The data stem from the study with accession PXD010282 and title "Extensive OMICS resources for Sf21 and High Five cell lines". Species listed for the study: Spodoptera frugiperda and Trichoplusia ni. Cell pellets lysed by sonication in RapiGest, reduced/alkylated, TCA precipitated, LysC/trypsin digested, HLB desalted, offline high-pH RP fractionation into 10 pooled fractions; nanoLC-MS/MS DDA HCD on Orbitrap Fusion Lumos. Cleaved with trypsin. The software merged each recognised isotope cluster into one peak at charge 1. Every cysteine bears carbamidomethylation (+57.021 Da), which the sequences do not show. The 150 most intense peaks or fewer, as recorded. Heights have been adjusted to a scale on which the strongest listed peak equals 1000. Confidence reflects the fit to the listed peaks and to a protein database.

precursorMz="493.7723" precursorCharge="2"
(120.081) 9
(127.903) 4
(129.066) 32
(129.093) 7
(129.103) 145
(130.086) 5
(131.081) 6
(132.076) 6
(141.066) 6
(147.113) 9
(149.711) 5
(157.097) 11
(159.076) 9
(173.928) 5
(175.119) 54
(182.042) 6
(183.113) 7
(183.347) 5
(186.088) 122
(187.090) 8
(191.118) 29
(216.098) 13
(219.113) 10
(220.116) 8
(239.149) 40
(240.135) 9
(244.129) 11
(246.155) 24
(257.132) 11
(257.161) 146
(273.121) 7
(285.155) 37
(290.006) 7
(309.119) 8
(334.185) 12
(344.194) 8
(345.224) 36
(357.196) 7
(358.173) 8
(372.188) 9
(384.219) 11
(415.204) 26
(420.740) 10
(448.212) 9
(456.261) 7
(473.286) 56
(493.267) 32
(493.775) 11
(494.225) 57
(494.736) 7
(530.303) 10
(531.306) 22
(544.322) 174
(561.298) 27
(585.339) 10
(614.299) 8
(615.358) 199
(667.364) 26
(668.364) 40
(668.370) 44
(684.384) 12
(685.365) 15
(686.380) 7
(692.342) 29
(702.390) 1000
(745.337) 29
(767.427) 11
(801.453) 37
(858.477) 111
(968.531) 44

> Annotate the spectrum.
m/z 129.066: b2
m/z 129.103: int(GV-28)
m/z 131.081: int(SA-28)
m/z 141.066: int(SA-18)
m/z 157.097: int(GV)
m/z 159.076: int(SA)
m/z 175.119: y1
m/z 186.088: b3
m/z 187.090: b3 iso1
m/z 244.129: int(GVS)
m/z 246.155: y2
m/z 257.161: a4
m/z 285.155: b4
m/z 344.194: a5
m/z 345.224: y3
m/z 358.173: int(SAAQ)
m/z 372.188: b5
m/z 420.740: y9-18^2
m/z 456.261: y4-17
m/z 473.286: y4
m/z 493.775: parent^2
m/z 544.322: y5
m/z 615.358: y6
m/z 684.384: y7-18
m/z 685.365: y7-17
m/z 702.390: y7
m/z 801.453: y8
m/z 858.477: y9

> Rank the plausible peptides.
GAGVSAAQVAR
Estimated confidence: 0.99

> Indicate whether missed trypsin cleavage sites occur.
The peptide contains none.

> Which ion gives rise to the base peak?
At m/z 702.390 the ion is y7, which denotes the last 7 residues (SAAQVAR), charge 1+.

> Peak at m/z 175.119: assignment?
The signal at m/z 175.119 corresponds to y1, namely the last residue (R), charge 1+.